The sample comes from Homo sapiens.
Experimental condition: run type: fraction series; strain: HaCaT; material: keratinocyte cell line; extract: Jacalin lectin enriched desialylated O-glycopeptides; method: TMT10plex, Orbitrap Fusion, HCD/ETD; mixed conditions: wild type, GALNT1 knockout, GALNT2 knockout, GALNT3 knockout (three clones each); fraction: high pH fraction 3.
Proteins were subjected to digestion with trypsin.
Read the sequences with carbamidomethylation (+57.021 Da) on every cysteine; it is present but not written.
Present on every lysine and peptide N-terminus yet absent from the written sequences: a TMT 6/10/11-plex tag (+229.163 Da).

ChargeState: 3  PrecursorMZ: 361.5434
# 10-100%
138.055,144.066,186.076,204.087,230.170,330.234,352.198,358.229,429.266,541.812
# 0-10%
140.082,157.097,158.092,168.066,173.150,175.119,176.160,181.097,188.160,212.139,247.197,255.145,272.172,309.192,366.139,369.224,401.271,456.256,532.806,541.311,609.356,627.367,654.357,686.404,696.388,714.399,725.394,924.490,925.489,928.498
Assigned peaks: 175.119 [y1 +R] | 272.172 [y2 +P] | 369.224 [y3 +P] | 456.256 [y4 +S] | 654.357 [y6 +PT] | 725.394 [y7 +A] | 358.229 [b1 +Q] | 429.266 [b2 +A] | 627.367 [b4 +PT] | 714.399 [b5 +S] | 158.092 [y1-NH3] | 255.145 [y2-NH3] | 352.198 [y3-NH3] | 609.356 [b4-H2O] | 696.388 [b5-H2O] | 330.234 [a1] | 401.271 [a2] | 686.404 [a5] | 541.812 [p++] | 230.170 [tag ion]
Possible sequences:
#1 QAPTSPPR - 99%
Modifications: only the fixed ones | Elemental formula: C44[13C]4H80N13[15N]O14 | Theoretical neutral mass: 1081.6083 Da | Mass error: +0.1 ppm | Explained intensity: 61% | Cleavages seen: 6 of 7 | Protein match: Immunoglobulin superfamily member 8 (IGSF8, Q969P0) | Position in protein: 166-173 | Precursor neutral mass: 1081.608 Da